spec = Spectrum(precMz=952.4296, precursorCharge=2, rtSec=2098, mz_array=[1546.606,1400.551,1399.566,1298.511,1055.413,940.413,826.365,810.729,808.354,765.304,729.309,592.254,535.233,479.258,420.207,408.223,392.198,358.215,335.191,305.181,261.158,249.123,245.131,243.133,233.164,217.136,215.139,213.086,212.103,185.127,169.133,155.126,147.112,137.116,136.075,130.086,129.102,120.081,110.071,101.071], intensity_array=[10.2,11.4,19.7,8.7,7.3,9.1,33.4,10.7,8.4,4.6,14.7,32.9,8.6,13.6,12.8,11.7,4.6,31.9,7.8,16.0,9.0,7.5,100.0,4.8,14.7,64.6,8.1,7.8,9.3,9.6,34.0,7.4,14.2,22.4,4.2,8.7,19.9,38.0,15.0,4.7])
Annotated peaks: 147.112 y1 +K; 305.181 y3 +SA; 420.207 y4 +D; 535.233 y5 +N[Deamidated]; 592.254 y6 +G; 729.309 y7 +H; 826.365 y8 +P; 940.413 y9 +N; 1298.511 y12 +NED; 1399.566 y13 +T; 245.131 b2 +IM; 358.215 b3 +L; 129.102 y1-H2O; 130.086 y1-NH3; 808.354 y8-H2O; 765.304 y14-NH3(2+); 217.136 a2; 212.103 internal-NP; 233.164 internal-LF-CO; 249.123 internal-FT; 261.158 internal-LF; 392.198 internal-MLF; 110.071 imm. H; 120.081 imm. F
Peptide call: IMLFTNEDNPHGN[Deamidated]DSAK
Posterior probability: 0.99
Lower-ranked matches: none
PTMs: deamidation on N13
Molecular formula: C80H122N22O30S
Share of listed intensity explained: 74%
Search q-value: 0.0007
Source protein: X-ray repair cross-complementing protein 6 (XRCC6, P12956)
Position in protein: 166-182
Protein's organism: Homo sapiens
Order not shown by the fragments: I1-M2, N6-D8, S15-A16

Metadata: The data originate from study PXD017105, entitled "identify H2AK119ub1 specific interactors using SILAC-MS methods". The sample was obtained from Homo sapiens. Recorded for this sample: strain: HEK293T; material: nuclear extract pull-down; extract: mononucleosome pull-down, in-gel digest; bait: H2AK119ub1 mononucleosome and unmodified H2A mononucleosome mixed. The peptides come from proteins digested with trypsin. Fragmentation by HCD; spectra measured on Q Exactive.